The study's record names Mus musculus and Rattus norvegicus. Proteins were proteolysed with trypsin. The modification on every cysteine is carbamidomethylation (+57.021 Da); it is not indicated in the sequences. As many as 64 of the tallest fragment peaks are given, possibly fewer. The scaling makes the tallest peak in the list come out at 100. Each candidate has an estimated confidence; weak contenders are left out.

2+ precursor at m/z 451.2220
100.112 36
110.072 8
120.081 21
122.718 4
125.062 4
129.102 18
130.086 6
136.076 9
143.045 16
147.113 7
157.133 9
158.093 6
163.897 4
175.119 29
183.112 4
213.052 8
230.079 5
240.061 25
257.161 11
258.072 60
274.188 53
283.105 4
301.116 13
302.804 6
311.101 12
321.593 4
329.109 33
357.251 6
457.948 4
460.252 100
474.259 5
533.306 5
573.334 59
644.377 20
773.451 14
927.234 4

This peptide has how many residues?
8 amino acid residues.

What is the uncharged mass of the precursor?
900.429 Da = 2 × (m/z − 1.00728).

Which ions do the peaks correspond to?
143.045 = b1 | 158.093 = y1-NH3 | 175.119 = y1 | 230.079 = a2 | 240.061 = b2-H2O | 257.161 = y2-NH3 | 258.072 = b2 | 274.188 = y2 | 301.116 = a3 | 311.101 = b3-H2O | 329.109 = b3 | 460.252 = y4 | 573.334 = y5 | 644.377 = y6

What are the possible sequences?
(fo)-NDAIGEVR [90%]

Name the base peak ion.
The annotation at m/z 460.252 is y4, which stands for the last 4 residues (GEVR), charge 1+.

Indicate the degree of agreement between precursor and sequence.
That is an error of -0.7 ppm, since the calculated m/z is 451.2223.

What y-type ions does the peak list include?
y1, y2, y4, y5 and y6.

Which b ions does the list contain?
b1, b2 and b3.